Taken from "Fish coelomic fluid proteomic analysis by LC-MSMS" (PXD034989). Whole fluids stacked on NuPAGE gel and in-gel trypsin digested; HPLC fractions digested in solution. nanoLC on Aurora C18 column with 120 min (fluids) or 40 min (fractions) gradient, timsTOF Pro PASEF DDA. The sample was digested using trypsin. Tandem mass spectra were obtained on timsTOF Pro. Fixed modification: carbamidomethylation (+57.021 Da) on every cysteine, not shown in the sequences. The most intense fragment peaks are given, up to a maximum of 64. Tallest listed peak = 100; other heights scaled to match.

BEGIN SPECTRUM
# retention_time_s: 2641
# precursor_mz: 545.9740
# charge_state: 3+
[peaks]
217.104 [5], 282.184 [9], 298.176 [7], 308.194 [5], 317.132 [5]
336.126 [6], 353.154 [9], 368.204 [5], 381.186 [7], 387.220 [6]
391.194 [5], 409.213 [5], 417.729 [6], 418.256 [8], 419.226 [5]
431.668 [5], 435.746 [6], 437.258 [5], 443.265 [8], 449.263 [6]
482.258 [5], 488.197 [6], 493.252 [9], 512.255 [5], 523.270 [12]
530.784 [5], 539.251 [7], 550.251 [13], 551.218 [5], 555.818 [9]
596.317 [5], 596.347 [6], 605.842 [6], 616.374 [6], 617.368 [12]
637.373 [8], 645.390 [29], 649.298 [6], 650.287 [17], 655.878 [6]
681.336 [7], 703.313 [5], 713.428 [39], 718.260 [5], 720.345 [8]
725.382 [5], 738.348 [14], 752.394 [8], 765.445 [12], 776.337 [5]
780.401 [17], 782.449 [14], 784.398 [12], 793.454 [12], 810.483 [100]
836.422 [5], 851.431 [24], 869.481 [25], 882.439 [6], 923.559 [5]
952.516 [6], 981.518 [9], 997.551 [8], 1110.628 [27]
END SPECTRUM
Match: EPVTVLQSHTNVALK (prob. 0.90)
Error: +0.6 ppm; Share of listed intensity explained: 20%; Bond coverage: 6 of 14; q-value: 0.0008; Measured neutral mass: 1634.900 Da
Annotated peaks: a3 298.176 | b4-H2O 409.213 | y10^2 555.818 | y11-H2O^2 596.347 | y6 645.390 | y12^2 655.878 | y7 782.449 | y8 869.481 | y9 997.551 | y10 1110.628